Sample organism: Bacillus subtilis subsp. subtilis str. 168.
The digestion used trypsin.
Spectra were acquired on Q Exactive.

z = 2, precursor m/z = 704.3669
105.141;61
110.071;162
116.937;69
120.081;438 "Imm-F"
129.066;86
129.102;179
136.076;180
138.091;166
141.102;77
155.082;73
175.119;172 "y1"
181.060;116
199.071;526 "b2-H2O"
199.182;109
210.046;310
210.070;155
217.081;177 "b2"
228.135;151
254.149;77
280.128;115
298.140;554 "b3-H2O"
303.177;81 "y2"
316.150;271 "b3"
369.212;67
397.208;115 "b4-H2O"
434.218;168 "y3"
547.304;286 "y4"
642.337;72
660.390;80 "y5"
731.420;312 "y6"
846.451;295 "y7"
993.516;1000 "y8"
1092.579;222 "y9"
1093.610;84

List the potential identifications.
ESVVFDAILMQR (99%)

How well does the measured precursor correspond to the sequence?
Expected m/z 704.3687; deviation -2.5 ppm.

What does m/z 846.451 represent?
The identity of the m/z 846.451 peak is y7: the last 7 residues (DAILMQR), charge 1+.

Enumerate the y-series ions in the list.
y1, y2, y3, y4, y5, y6, y7, y8 and y9.